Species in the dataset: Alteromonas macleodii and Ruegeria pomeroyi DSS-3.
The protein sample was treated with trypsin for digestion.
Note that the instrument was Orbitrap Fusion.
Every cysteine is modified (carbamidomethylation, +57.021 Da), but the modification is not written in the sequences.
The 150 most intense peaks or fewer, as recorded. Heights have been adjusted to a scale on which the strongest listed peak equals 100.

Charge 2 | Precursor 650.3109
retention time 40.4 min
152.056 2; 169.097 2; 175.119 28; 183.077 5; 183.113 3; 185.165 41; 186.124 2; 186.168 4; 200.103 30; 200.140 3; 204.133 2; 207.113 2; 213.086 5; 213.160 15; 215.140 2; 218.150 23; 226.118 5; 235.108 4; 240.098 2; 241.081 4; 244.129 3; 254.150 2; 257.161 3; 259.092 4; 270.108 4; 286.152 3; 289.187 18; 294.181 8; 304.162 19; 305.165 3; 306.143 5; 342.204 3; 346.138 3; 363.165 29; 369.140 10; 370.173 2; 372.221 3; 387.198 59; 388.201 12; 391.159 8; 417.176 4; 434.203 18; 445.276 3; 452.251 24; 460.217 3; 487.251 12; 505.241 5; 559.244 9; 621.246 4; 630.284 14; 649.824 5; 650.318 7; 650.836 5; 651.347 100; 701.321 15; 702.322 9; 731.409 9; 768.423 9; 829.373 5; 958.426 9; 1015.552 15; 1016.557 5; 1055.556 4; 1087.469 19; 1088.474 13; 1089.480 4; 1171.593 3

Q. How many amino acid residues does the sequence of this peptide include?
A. Number of residues: 12.

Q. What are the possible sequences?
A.
1. VIEEQAAGDPDR, 99%

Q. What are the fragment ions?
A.
  175.119 y1
  185.165 a2
  186.168 a2 isotope
  200.103 int(AAG)
  213.160 b2
  270.108 int(GDP)
  342.204 b3
  370.173 y3-NH3
  387.198 y3
  388.201 y3 isotope
  559.244 y5
  630.284 y6
  701.321 y7
  702.322 y7 isotope
  829.373 y8
  958.426 y9
  1087.469 y10
  1088.474 y10 isotope
  1089.480 y10 2nd isotope

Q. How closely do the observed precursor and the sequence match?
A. The calculated m/z comes out at 650.3124, for an error of -2.3 ppm.

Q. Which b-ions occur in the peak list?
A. b2 and b3.

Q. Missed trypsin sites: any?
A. None.

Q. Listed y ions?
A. y1, y3, y5, y6, y7, y8, y9 and y10.